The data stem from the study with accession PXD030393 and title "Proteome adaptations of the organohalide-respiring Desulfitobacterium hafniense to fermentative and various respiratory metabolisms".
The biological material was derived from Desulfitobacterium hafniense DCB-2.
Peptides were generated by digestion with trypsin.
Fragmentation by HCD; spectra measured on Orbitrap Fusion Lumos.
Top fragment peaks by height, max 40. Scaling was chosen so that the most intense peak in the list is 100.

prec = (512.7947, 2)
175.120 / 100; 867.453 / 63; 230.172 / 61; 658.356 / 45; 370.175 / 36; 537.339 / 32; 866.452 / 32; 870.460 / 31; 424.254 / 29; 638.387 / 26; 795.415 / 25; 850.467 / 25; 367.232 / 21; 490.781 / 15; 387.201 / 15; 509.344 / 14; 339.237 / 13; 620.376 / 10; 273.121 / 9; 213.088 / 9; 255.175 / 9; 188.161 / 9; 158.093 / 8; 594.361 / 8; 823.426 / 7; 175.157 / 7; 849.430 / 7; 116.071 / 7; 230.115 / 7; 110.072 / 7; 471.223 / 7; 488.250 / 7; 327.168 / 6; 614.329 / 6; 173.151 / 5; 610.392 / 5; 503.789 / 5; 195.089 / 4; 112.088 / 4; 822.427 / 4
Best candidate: (tmt)-HGITPDR (98%)
Mods: a TMT 6/10/11-plex tag on the N-terminus | Molecular formula: C41[13C]4H74N13[15N]O13 | Theoretical neutral mass: 1023.5664 Da | Share of listed intensity explained: 66% | Backbone bonds with an ion: 5 of 6 | Taxon: Desulfitobacterium hafniense | Order not shown by the fragments: P5-D6
Marked peaks: 175.120 (y1); 387.201 (y3); 488.250 (y4); 658.356 (y6); 367.232 (b1); 424.254 (b2); 537.339 (b3); 638.387 (b4); 850.467 (b6); 158.093 (y1-NH3); 273.121 (y2-NH3); 370.175 (y3-NH3); 471.223 (y4-NH3); 620.376 (b4-H2O); 339.237 (a1); 509.344 (a3); 610.392 (a4); 503.789 (prec-H2O(2+)); 213.088 (int(PD)); 110.072 (imm H); 112.088 (imm R-NH3); 230.172 (intact tag)